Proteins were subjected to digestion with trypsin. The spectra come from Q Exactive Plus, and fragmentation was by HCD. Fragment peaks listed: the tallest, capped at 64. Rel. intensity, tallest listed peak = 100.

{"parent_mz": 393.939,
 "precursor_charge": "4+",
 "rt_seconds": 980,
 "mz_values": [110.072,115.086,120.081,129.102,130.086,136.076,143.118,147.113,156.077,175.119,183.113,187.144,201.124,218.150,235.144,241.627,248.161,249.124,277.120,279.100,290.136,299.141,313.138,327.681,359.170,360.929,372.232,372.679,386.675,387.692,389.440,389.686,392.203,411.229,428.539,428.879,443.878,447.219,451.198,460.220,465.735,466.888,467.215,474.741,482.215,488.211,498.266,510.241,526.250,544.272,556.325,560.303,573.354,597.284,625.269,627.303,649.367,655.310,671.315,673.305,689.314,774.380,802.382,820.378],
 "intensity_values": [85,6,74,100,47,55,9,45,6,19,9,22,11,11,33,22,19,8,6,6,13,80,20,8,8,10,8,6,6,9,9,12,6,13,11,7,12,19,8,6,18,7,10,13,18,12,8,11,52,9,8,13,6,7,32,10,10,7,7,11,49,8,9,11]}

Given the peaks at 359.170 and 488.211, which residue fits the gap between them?
The difference is 129.041, which corresponds to glutamate (E), residue mass 129.043.

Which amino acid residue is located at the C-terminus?
Lysine [K].

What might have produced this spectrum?
DSREHFEMRTHK (confidence 0.99)

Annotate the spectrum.
| m/z | ion |
|---|---|
| 110.07 | Imm-H |
| 120.08 | Imm-F |
| 129.10 | y1-H2O |
| 130.09 | y1-NH3 |
| 147.11 | y1 |
| 313.14 | b5^2+ |
| 327.68 | y5-H2O^2+ |
| 359.17 | b3 |
| 386.68 | b6^2+ |
| 389.44 | precursor-H2O^4+ |
| 389.69 | precursor-NH3^4+ |
| 392.20 | y6-H2O^2+ |
| 451.20 | b7^2+ |
| 465.74 | y7-H2O^2+ |
| 474.74 | y7^2+ |
| 488.21 | b4 |
| 510.24 | internal-SREH |
| 625.27 | b5 |

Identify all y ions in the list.
y1 and y7.

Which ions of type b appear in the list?
b3, b4, b5, b6 and b7.